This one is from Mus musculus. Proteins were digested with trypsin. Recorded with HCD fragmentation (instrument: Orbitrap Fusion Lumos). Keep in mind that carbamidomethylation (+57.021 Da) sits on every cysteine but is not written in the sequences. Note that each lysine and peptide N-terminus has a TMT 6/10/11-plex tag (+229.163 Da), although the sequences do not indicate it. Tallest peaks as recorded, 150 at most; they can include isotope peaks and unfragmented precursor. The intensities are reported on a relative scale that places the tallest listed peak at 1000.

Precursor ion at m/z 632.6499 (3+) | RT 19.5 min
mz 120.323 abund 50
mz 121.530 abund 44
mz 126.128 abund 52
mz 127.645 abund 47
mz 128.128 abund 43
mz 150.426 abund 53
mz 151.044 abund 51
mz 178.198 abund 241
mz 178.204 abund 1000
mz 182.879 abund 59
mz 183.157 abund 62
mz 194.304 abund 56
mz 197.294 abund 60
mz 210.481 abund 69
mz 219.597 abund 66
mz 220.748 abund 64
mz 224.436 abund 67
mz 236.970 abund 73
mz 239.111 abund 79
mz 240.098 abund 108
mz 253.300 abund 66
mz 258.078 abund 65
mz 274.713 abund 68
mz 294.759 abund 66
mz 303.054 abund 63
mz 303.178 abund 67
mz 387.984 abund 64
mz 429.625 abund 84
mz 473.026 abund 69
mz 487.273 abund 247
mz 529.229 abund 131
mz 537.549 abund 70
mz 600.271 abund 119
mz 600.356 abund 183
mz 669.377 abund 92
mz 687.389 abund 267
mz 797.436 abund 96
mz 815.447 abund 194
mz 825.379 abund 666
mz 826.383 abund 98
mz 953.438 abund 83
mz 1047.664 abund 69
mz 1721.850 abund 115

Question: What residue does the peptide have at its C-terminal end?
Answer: Arginine, written R.

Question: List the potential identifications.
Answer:
1. QELSQQQPQAGHCR [0.99]

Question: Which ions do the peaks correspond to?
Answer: y4 529.23, y5 600.27, y7 825.38, y8 953.44, b2 487.27, b3 600.36, b4 687.39, b5 815.45, b4-H2O 669.38, b5-H2O 797.44, reporter 126.13, reporter 128.13, y7 13C 826.38

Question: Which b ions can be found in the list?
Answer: b2, b3, b4 and b5.

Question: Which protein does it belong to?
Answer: E3 ubiquitin-protein ligase SMURF2 (Smurf2, A2A5Z6), residues 381 to 394.